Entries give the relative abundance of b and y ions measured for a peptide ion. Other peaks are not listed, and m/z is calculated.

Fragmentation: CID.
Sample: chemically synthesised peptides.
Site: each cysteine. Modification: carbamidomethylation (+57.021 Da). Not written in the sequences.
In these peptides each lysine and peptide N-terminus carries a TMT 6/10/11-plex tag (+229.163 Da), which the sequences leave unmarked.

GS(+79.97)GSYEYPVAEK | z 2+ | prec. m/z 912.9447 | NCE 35
287.192,600 b1
376.276,6000 y1
454.190,1400 b2
468.274,200 y6^2
505.318,1500 y2
511.211,400 b3
532.795,200 y7^2
576.355,3200 y3
598.244,400 b4
614.327,200 y8^2
657.843,300 y9^2
675.424,600 y4
686.353,400 y10^2
761.307,1000 b5
772.477,9999 y5
890.349,4199 b6
935.540,7201 y6
1053.413,4799 b7
1064.583,1899 y7
1150.466,300 b8
1227.646,2099 y8
1249.534,1500 b9
1314.678,600 y9
1320.571,800 b10
1371.699,6098 y10
1449.614,1400 b11

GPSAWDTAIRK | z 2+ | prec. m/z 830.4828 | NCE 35
287.192,700 b1
376.276,1999 y1
409.276,700 y5^2
471.276,600 b3
532.377,500 y2
542.314,1200 b4
642.849,1000 b10^2
645.461,300 y3
687.391,1600 y10^2
716.498,700 y4
728.393,900 b5
817.546,8100 y5
843.420,9999 b6
932.573,800 y6
944.468,400 b7
1015.505,400 b8
1118.652,1400 y7
1128.589,600 b9
1189.689,400 y8
1276.721,200 y9
1284.690,1600 b10
1373.774,1300 y10

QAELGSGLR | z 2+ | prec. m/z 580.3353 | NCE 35
175.119,1400 y1
288.203,200 y2
345.224,400 y3
358.229,4899 b1
401.725,600 y8^2
429.266,2600 b2
432.257,600 y4
489.278,1899 y5
558.308,9999 b3
602.362,9301 y6
671.393,3300 b4
728.414,2500 b5
731.405,2300 y7
802.442,7699 y8
815.446,2300 b6
872.468,5698 b7
985.552,4199 b8

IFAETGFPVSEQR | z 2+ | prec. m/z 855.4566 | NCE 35
303.178,2099 y2
343.254,3501 b1
432.220,100 y3
490.323,3401 b2
519.252,700 y4
561.360,3100 b3
618.321,300 y5
690.402,6201 b4
715.373,6401 y6
791.450,3200 b5
848.472,600 b6
862.442,800 y7
919.463,3999 y8
995.540,8798 b7
1020.511,7001 y9
1092.593,400 b8
1149.553,3200 y10
1191.661,2300 b9
1220.591,4699 y11
1278.693,500 b10
1367.659,9999 y12
1407.736,2300 b11
1535.794,700 b12

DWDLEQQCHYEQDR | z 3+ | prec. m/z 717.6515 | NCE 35
274.127,200 y4^2
290.146,600 y2
345.197,1400 b1
418.204,1999 y3
424.188,1700 y6^2
504.204,1700 y7^2
531.276,600 b2
547.247,3501 y4
568.233,400 y8^2
632.262,1700 y9^2
646.303,9799 b3
696.784,8398 y10^2
710.310,6098 y5
721.322,1100 b9^2
753.326,5600 y11^2
759.387,5497 b4
802.854,2199 b10^2
810.839,700 y12^2
847.369,5000 y6
867.375,3200 b11^2
888.430,9999 b5
903.879,1300 y13^2
931.404,2199 b12^2
988.918,5698 b13^2
1007.400,3899 y7
1016.489,2700 b6
1135.458,2300 y8
1144.547,2300 b7
1263.517,400 y9
1304.578,1500 b8
1392.560,100 y10
1441.637,100 b9

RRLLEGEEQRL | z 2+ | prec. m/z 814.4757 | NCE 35
386.271,300 b1
416.262,1300 y3
449.295,100 b5^2
542.372,400 b2
545.304,1000 y4
606.849,400 b8^2
621.844,200 y10^2
655.456,100 b3
670.878,400 b9^2
731.368,2600 y6
748.928,9999 b10^2
768.541,500 b4
860.411,100 y7
897.583,1800 b5
954.605,700 b6
973.495,100 y8
1083.647,1500 b7
1086.579,500 y9
1212.690,800 b8
1242.680,300 y10
1340.748,200 b9

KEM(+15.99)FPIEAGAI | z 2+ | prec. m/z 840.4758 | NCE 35
331.198,100 y4
460.240,300 y5
554.317,400 b5^2
573.324,100 y6
587.428,400 b1
610.859,2600 b6^2
670.377,1100 y7
675.381,8798 b7^2
710.899,5200 b8^2
716.471,800 b2
739.410,6801 b9^2
774.928,9999 b10^2
817.445,1400 y8
863.506,400 b3
964.481,200 y9
1010.575,1400 b4
1093.523,100 y10
1220.711,800 b6
1349.754,300 b7

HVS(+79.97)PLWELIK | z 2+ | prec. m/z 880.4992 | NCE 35
367.229,1400 b1
376.276,1800 y1
466.298,1100 b2
489.360,700 y2
602.444,1300 y3
633.296,100 b3
692.865,500 b9^2
730.349,100 b4
731.486,1600 y4
843.433,600 b5
917.566,1300 y5
1029.512,600 b6
1030.650,400 y6
1127.703,9999 y7
1158.555,600 b7
1271.639,300 b8
1294.701,400 y8
1384.723,700 b9
1393.769,300 y9

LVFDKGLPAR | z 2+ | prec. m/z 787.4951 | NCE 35
343.254,2300 b1
435.790,4199 y6^2
442.323,1000 b2
456.293,400 y4
493.303,200 y7^2
513.314,400 y5
531.342,200 b5^2
559.852,400 b6^2
566.837,200 y8^2
589.391,700 b3
616.372,2099 y9^2
664.921,300 b8^2
700.439,1000 b9^2
704.418,9101 b4
870.572,9999 y6
985.599,500 y7
1061.676,500 b5
1118.697,400 b6
1132.668,1400 y8
1231.781,2900 b7
1399.871,900 b9

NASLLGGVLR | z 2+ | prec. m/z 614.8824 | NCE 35
175.119,1000 y1
288.203,500 y2
344.213,5097 b1
387.271,2199 y3
407.761,600 y8^2
415.250,3501 b2
444.293,900 y4
501.314,3401 y5
502.282,6298 b3
727.482,2300 y7
728.450,7001 b5
785.472,2199 b6
814.515,6401 y8
842.493,7699 b7
885.552,6201 y9
941.562,9999 b8
1054.646,7299 b9

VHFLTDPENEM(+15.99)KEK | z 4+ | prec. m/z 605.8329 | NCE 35
233.652,100 b2^2
307.187,1200 b3^2
329.239,200 b1
363.729,1200 b4^2
376.276,300 y1
414.252,500 b5^2
431.792,300 y3^2
466.298,1800 b2
471.766,3701 b6^2
493.602,5297 y8^3
505.318,800 y2
520.292,200 b7^2
531.945,400 y9^3
565.627,200 y10^3
569.831,400 y5^2
584.814,400 b8^2
613.366,700 b3
626.852,1400 y6^2
639.338,200 b12^3
641.835,100 b9^2
652.345,400 y12^3
682.352,400 b13^3
691.374,600 y7^2
698.031,100 y13^3
706.356,300 b10^2
726.450,400 b4
739.900,9999 y8^2
797.413,1800 y9^2
827.498,200 b5
847.937,3601 y10^2
904.479,400 y11^2
942.525,1100 b6

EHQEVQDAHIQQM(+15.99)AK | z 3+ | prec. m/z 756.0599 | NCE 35
248.639,666 b2^2
359.213,666 b1
376.276,1000 y1
377.190,333 b4^2
447.313,1000 y2
482.278,1000 y6^2
490.754,666 b6^2
548.267,1000 b7^2
550.808,1000 y7^2
583.786,1666 b8^2
586.326,5000 y8^2
594.348,1000 y3
624.330,666 b3
643.840,666 y9^2
652.315,9999 b9^2
707.869,2333 y10^2
708.857,3667 b10^2
722.407,1333 y4
772.886,2333 b11^2
836.916,1000 b12^2
850.465,3332 y5
852.441,1333 b5
910.433,1333 b13^2
945.952,333 b14^2
954.483,333 y14^2
963.549,1666 y6
980.500,666 b6
1095.527,3667 b7
1166.564,1999 b8
1303.623,666 b9
1416.707,333 b10

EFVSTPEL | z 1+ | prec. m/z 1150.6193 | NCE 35
358.197,100 y3
359.213,800 b1
506.281,2600 b2
605.350,4399 b3
692.382,3999 b4
792.414,700 y7
793.429,9999 b5
1019.525,3000 b7

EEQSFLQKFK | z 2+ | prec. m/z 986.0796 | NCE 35
359.213,2197 b1
376.276,3405 y1
488.255,4834 b2
523.344,5385 y2
561.376,439 y5^2
616.314,4724 b3
634.910,1099 y6^2
678.426,1977 y7^2
703.346,4065 b4
724.911,3735 b8^2
742.456,4724 y8^2
798.445,5385 b9^2
806.977,9999 y9^2
850.414,6264 b5
880.602,8349 y3
963.498,7802 b6
1008.661,5932 y4
1091.557,6044 b7
1121.745,5712 y5
1268.813,3955 y6
1355.845,5825 y7
1448.815,4834 b8
1483.904,4284 y8
1595.883,4834 b9
1612.946,3845 y9